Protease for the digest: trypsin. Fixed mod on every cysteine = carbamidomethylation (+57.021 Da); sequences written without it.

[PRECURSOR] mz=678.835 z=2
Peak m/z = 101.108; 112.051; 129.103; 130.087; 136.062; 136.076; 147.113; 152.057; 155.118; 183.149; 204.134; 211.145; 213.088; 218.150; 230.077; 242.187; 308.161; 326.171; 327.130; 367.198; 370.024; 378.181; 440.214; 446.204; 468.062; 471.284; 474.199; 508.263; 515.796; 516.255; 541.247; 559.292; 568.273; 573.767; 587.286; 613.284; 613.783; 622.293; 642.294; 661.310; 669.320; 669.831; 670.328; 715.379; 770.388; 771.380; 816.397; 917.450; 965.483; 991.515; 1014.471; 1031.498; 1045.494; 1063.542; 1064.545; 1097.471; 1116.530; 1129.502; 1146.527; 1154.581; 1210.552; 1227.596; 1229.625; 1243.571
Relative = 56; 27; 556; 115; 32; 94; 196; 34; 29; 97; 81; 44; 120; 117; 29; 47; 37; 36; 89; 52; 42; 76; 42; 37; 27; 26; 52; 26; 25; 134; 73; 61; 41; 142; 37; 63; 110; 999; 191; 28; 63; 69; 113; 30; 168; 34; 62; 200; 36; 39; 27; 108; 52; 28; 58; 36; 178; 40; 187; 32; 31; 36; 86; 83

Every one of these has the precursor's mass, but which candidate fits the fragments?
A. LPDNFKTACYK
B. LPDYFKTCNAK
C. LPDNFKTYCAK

LPDNFKTYCAK (C). Ion types: b and y; matched: 17 for A, 11 for B and 19 for C.

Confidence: 99%
Peak annotations:
101.108  immonium K
129.103  y1-18
130.087  y1-17
136.076  immonium Y
147.113  y1
183.149  a2
211.145  b2
213.088  PD internal
218.150  y2
230.077  DN internal
308.161  b3-18
326.171  b3
327.130  PDN internal
378.181  y3
440.214  b4
474.199  PDNF internal
516.255  y8(2+)
541.247  y4
559.292  a5
573.767  y9(2+)
587.286  b5
613.284  y10-18(2+)
613.783  y10-17(2+)
622.293  y10(2+)
642.294  y5
669.831  prec-18(2+)
670.328  prec-17(2+)
715.379  b6
770.388  y6
917.450  y7
1014.471  y8-17
1031.498  y8
1129.502  y9-17
1146.527  y9
1210.552  b10
1243.571  y10
Probable second peptide in the scan: KLAQTFTSNYGK, charge 2, m/z 679.36; its peaks: y2 204.134, b2 242.187, y3 367.198, y5 568.273, y6 669.320, y9 1045.494, y10 1116.530, b10 1154.581, y11 1229.625